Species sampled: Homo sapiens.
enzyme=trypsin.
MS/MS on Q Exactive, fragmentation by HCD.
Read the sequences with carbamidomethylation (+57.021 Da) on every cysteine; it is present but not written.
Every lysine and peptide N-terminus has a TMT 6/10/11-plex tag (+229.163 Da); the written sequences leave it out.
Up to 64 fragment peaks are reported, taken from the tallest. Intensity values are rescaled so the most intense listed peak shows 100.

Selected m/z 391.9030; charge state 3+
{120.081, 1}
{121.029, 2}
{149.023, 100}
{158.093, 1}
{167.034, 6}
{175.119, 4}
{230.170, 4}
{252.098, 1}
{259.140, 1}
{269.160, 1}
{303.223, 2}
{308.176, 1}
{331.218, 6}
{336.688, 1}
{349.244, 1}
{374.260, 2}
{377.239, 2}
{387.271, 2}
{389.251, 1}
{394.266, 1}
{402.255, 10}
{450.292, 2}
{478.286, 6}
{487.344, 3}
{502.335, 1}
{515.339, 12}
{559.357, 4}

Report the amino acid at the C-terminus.
Arginine [R].

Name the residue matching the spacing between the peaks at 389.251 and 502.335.
The residue matching the gap of 113.084 is leucine or isoleucine (L/I), residue mass 113.084.

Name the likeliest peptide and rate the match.
TFHGLLTR (confidence 99%)

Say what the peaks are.
y1 = 175.12; y3 = 389.25; y4 = 502.34; y5 = 559.36; b1 = 331.22; b2 = 478.29; b3^2+ = 308.18; b4^2+ = 336.69; y1-NH3 = 158.09; y2-NH3 = 259.14; a1 = 303.22; a2 = 450.29; imm F = 120.08; cleaved tag = 230.17

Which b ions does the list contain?
b1, b2, b3 and b4.

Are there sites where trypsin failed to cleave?
No missed sites.

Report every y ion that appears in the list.
y1, y3, y4 and y5.